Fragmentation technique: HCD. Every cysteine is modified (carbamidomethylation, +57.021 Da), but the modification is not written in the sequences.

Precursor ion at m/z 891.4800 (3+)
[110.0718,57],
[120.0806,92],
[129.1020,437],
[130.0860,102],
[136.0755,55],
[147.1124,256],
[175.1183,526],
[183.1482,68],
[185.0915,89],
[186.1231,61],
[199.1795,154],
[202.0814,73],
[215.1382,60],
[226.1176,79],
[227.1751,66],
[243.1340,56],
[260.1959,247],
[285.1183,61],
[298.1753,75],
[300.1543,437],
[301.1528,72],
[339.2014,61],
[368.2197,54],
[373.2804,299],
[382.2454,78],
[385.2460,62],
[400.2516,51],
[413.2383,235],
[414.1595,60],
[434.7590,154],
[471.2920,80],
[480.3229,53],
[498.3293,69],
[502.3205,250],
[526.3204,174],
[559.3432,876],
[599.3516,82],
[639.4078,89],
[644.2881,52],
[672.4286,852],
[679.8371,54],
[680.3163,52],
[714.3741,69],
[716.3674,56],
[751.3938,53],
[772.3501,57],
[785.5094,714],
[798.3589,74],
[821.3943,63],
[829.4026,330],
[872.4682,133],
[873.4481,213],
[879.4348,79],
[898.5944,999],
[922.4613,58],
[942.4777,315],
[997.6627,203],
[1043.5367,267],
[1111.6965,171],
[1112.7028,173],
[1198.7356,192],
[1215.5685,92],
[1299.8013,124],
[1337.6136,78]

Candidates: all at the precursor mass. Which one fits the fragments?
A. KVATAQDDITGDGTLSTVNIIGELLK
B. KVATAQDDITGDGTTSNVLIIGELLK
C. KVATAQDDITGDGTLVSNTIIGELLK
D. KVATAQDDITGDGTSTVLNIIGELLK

KVATAQDDITGDGTTSNVLIIGELLK, labeled B. Number of matched b and y ions: 16 for A, 20 for B, 16 for C and 17 for D.

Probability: 0.99
Fragment ions: y1-H2O+ = 129.1020, y1-NH3+ = 130.0860, y1+ = 147.1124, LI-CO internal = 199.1795, SN internal = 202.0814, IT internal = 215.1382, LI internal = 227.1751, EL internal = 243.1340, y2+ = 260.1959, IGE internal = 300.1543, y3+ = 373.2804, b4-H2O+ = 382.2454, b4+ = 400.2516, IIGE internal = 413.2383, b5+ = 471.2920, y4+ = 502.3205, y5+ = 559.3432, b6+ = 599.3516, y6+ = 672.4286, b7+ = 714.3741, y7+ = 785.5094, b8+ = 829.4026, y8+ = 898.5944, b9+ = 942.4777, y9+ = 997.6627, b10+ = 1043.5367, y10+ = 1111.6965, y10+ isotope = 1112.7028, y11+ = 1198.7356, b12+ = 1215.5685, y12+ = 1299.8013